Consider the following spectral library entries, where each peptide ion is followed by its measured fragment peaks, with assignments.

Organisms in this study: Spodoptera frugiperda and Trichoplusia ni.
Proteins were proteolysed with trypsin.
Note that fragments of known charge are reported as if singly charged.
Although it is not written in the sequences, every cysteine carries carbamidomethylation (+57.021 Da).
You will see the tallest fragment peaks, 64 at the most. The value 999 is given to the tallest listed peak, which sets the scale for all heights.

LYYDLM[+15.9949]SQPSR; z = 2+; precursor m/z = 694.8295
121.555 17
129.102 25
129.925 17
136.076 378 Y immonium
147.113 33
161.639 21
173.127 26
175.118 37 y1
178.236 48
186.123 28
212.315 21
221.706 19
223.089 23
244.529 22
249.160 420 a2
277.154 208 b2
279.096 31 internal YD
299.138 40
359.205 203 y3
487.265 31 y4
555.242 26 b4
574.296 149 y5
657.332 98 y6-CH4SO
669.802 34
685.804 123
721.332 174 y6
722.321 37
767.371 29
770.416 139 y7-CH4SO
834.412 126 y7
885.437 190 y8-CH4SO
886.427 34
949.447 221 y8
950.438 76
1048.510 440 y9-CH4SO
1112.504 381 y9
1350.643 46
1358.601 999
Confidence: 0.99

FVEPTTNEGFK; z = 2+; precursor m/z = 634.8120
120.081 201 F immonium
129.102 19 y1-H2O
147.113 29 y1
181.097 29 internal PT-H2O
185.165 23
199.108 12 internal PT
209.093 32
219.150 579 a2
229.118 23 internal VE
247.144 262 b2
282.146 13
294.183 14 y2
301.117 11 internal NEG
310.140 12
351.203 54 y3
376.189 46 b3
393.178 14
480.247 51 y4
484.731 17
485.224 24
525.232 14
543.242 26 internal PTTNE
588.322 31
594.290 103 y5
625.788 13
654.277 13
695.337 118 y6
711.297 12
747.332 12
796.384 150 y7
875.426 42 y8-H2O
876.418 36 y8-NH3
893.438 999 y8
1004.469 203 y9-H2O
1022.480 347 y9
1057.545 31
1121.550 23 y10
Confidence: 0.99